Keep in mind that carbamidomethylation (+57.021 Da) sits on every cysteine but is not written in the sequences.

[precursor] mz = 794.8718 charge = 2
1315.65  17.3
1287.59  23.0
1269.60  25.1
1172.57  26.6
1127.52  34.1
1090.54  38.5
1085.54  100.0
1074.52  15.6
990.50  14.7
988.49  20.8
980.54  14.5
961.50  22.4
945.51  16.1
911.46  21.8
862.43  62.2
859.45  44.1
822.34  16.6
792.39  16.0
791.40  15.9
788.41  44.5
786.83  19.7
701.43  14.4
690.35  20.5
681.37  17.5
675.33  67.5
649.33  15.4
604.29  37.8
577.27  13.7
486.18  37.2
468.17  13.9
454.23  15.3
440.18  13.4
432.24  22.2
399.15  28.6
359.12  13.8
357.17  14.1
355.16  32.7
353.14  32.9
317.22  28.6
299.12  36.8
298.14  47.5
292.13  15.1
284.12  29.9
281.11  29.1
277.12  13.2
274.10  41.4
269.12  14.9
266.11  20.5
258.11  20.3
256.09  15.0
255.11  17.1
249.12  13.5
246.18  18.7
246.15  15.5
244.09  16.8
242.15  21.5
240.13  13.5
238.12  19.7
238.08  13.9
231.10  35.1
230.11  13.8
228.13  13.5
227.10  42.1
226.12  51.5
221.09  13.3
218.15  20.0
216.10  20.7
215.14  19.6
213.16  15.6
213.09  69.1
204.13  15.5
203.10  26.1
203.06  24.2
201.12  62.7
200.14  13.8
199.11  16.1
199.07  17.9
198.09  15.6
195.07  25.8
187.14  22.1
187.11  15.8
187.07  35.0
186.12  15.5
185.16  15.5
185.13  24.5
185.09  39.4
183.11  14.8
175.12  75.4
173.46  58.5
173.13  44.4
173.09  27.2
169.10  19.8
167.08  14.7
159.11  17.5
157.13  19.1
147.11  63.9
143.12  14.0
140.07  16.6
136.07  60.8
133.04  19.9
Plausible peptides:
* ETADSPEALAGDDAVK 0.99
Mods: none
Formula: C65H105N17O29
Monoisotopic mass: 1587.7264 Da
Precursor error: +1.7 ppm
Measured neutral mass: 1587.729 Da
Labelled peaks: y11 at 1085.54 | b2-H2O at 213.09 | y7 at 675.33 | y1 at 147.11 | int. PEA at 298.14 | y8 at 788.41 | y9 at 859.45 | int. ADS at 274.10 | y6 at 604.29 | b5-H2O at 486.18 | b2 at 231.10 | b3-H2O at 284.12 | y3 at 317.22 | b4-H2O at 399.15 | y12 at 1172.57 | a2 at 203.10 | y13 at 1287.59 | y4 at 432.24 | int. LAG at 242.15 | y10 at 988.49 | y2 at 246.18 | int. AGD at 244.09 | int. ADS-H2O at 256.09 | int. LAGD at 357.17 | int. AGDD at 359.12

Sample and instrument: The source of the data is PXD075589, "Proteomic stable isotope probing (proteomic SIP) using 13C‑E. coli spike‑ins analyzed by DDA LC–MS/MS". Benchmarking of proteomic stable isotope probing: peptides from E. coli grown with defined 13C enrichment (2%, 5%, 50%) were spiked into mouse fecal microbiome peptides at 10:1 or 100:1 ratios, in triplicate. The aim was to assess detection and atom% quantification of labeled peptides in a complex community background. Sample conditions: organism: mouse gut microbiome with Escherichia coli spike-in; material: feces peptides spiked with E. coli peptides; treatment: 13C-labeled E. coli peptide spike-in; dose: 50 atom% 13C. enzyme=trypsin. Mass spectrometer: Orbitrap Fusion. Fragmentation method: HCD.